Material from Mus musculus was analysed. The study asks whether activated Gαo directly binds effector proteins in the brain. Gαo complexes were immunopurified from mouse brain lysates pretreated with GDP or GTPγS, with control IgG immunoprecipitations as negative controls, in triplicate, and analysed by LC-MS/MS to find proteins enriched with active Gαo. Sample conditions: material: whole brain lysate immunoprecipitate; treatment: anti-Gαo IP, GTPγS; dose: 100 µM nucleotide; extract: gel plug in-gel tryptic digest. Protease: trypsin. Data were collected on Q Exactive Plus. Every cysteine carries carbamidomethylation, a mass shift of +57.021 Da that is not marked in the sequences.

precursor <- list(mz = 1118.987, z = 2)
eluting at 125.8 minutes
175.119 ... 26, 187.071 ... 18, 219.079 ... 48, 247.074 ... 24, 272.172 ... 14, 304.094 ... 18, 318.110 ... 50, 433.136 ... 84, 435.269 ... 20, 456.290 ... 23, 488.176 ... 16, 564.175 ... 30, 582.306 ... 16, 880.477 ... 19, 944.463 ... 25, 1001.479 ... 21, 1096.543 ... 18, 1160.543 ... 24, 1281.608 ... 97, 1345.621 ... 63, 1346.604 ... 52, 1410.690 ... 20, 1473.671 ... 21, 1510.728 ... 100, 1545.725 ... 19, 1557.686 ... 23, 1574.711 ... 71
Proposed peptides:
* DMGEMVTQGQTDAQYM[Oxidation]FLR: very high, 99%
Molecular formula: C93H145N25O33S3
Theoretical neutral mass: 2235.9599 Da
Bonds covered: 12 of 18
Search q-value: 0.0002
From protein: Spectrin beta chain, non-erythrocytic 1 (Sptbn1, Q62261)
Protein positions: 1123-1141
Taxon: Mus musculus
Measured neutral mass: 2235.959 Da
Order taken from the database: D1-M2, G9-Q10, T11-D12, A13-Y15, F17-L18
Peak labels: 175.12 (y1 +R), 435.27 (y3 +FL), 582.31 (y4 +M[Oxidation]), 944.46 (y7 +AQY), 1160.54 (y9 +TD), 1345.62 (y11 +GQ), 1473.67 (y12 +Q), 1574.71 (y13 +T), 247.07 (b2 +DM), 304.09 (b3 +G), 433.14 (b4 +E), 564.18 (b5 +M), 1096.54 (y9-CH4SO), 1281.61 (y11-CH4SO), 1510.73 (y13-CH4SO), 1557.69 (y13-NH3), 219.08 (a2), 187.07 (int. GE), 318.11 (int. MGE)